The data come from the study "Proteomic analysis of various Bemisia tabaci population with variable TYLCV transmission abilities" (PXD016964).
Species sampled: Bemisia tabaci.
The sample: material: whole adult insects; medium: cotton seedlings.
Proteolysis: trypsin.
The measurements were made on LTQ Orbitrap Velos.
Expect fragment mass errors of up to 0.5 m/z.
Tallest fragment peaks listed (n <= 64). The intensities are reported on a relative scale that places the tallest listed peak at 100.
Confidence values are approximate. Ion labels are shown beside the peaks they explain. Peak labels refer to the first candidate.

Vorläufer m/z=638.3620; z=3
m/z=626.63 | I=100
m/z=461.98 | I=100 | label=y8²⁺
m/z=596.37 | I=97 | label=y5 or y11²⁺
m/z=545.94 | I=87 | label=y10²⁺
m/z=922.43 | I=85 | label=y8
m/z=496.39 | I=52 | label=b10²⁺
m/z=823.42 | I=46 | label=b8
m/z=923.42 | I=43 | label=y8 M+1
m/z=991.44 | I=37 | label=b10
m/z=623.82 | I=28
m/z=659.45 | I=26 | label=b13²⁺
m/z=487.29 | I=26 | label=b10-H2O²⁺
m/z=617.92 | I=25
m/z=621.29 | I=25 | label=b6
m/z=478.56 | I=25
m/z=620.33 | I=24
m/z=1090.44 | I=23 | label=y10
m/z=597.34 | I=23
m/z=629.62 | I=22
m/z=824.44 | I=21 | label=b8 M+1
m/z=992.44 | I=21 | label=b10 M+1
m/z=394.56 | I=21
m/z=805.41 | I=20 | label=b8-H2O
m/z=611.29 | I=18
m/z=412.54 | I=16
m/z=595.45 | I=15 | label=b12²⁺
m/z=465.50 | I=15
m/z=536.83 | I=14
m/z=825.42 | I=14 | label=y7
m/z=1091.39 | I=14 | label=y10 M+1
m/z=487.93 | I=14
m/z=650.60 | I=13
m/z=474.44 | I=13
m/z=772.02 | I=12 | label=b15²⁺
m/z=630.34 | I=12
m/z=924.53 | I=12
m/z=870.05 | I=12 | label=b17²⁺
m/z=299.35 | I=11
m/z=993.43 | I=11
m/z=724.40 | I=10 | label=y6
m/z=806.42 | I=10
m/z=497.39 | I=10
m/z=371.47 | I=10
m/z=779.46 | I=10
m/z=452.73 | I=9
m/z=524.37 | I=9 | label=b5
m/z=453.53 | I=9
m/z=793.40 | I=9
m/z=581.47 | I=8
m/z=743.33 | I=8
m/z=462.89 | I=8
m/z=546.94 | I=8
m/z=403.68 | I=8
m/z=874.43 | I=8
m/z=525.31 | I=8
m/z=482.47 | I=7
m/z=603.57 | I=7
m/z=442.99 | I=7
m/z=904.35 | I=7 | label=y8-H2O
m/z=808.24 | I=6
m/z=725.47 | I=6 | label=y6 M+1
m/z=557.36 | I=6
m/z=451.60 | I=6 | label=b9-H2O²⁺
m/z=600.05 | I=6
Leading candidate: AARPKPTTPAPTQPQPVR (99%)
Modifications: none
Calculated mass: 1912.0643 Da
Mass error: -0.1 ppm
Share of listed intensity explained: 59%
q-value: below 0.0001
Order not shown by the fragments: A1-K5, P9-A10, P14-Q15, P16-V17